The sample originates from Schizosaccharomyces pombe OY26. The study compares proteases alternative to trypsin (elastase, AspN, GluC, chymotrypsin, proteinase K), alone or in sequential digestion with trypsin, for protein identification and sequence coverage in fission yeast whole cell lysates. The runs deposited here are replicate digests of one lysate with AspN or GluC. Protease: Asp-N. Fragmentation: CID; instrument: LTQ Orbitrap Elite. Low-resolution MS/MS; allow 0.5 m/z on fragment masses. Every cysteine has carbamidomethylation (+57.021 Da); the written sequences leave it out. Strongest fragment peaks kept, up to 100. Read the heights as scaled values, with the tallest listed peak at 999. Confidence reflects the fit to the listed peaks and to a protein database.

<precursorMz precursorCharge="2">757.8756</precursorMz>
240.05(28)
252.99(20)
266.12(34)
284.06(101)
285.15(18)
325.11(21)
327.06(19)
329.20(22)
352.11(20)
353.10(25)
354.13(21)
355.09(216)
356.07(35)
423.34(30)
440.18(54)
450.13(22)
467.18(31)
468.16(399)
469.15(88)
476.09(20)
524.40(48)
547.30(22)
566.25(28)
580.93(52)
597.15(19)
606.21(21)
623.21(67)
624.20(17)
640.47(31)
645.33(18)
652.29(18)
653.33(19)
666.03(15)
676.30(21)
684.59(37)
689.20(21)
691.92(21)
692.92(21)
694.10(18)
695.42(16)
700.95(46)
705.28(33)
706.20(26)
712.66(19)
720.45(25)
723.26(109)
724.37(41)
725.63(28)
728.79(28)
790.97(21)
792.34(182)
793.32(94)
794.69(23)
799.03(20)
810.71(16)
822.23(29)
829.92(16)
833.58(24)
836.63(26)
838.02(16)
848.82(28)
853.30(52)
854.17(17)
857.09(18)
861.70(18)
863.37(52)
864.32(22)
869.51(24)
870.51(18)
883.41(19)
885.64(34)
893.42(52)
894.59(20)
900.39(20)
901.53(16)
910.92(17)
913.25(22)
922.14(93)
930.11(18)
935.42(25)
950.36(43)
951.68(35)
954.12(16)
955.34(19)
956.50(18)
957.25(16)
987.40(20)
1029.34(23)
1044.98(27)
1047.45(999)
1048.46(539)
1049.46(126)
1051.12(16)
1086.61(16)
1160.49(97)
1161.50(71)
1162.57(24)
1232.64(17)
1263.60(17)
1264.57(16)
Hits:
- DPAALPSAPEVRYE	firm
Modified residues: none
Molecular formula: C67H103N17O23
Precursor mass error: -3.1 ppm
Bond coverage: 8 of 13
From protein: Uncharacterized protein C4.03c (SPBC4.03c, Q9USS7)
Position in protein: 114-127
Protein's organism: Schizosaccharomyces pombe
Neutral mass: 1513.737 Da
Fragment assignments:
1047.45  y9
468.16  b5
355.09  b4
792.34  y6
723.26  b8
284.06  b3
1160.49  y10
793.32  y6+i
469.15  b5+i
1161.50  y10+i
440.18  a5
863.37  y7
950.36  y8
724.37  b8+i
356.07  b4+i
266.12  b3-H2O
705.28  b8-H2O
467.18  y3
566.25  y4
1029.34  y9-H2O
547.30  b6-H2O
864.32  y7+i